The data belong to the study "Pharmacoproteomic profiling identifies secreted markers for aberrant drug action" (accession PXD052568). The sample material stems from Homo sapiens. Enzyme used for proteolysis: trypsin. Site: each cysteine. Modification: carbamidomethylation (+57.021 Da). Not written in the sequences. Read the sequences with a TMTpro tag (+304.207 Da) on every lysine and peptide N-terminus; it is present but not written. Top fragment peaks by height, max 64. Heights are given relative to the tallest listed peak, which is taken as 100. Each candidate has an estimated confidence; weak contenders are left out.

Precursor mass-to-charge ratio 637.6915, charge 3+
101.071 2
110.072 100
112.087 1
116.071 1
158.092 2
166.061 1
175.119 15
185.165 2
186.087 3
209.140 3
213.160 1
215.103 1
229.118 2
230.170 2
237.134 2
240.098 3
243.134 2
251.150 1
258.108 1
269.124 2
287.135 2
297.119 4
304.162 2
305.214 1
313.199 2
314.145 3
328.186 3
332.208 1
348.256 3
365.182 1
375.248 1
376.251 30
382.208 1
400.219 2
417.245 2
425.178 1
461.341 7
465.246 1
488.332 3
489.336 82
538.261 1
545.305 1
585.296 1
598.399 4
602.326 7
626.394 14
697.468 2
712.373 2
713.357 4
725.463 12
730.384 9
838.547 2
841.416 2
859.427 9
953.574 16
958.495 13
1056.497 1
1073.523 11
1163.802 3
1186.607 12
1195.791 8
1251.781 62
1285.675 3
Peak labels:
* 175.119 = y1
* 304.162 = y2
* 417.245 = y3
* 545.305 = y4
* 602.326 = y5
* 730.384 = y6
* 859.427 = y7
* 958.495 = y8
* 1073.523 = y9
* 1186.607 = y10
* 1285.675 = y11
* 376.251 = b1
* 489.336 = b2
* 626.394 = b3
* 725.463 = b4
* 838.547 = b5
* 953.574 = b6
* 158.092 = y1-NH3
* 287.135 = y2-NH3
* 400.219 = y3-NH3
* 585.296 = y5-NH3
* 712.373 = y6-H2O
* 713.357 = y6-NH3
* 841.416 = y7-H2O
* 1056.497 = y9-NH3
* 348.256 = a1
* 461.341 = a2
* 598.399 = a3
* 697.468 = a4
* 185.165 = int. VL-CO
* 186.087 = int. QG
* 209.140 = int. HV-CO
* 213.160 = int. VL
* 215.103 = int. DV
* 229.118 = int. LD
* 237.134 = int. HV
* 240.098 = int. EQ-H2O
* 243.134 = int. LE
* 251.150 = int. IH
* 258.108 = int. EQ
* 314.145 = int. QGQ
* 328.186 = int. VLD
* 465.246 = int. HVLD
* 101.071 = Q immonium
* 110.072 = H immonium
* 112.087 = R-NH3 immonium
* 305.214 = whole tag
Ranked matches:
#1 AIHVLDVEQGQLER [0.99]
Modified residues: only the fixed ones
Precursor error: -1.0 ppm
Share of listed intensity explained: 81%
Bonds covered: 13 of 13
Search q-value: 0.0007
Observed mass: 1910.053 Da
Order not fixed by the main ion series: none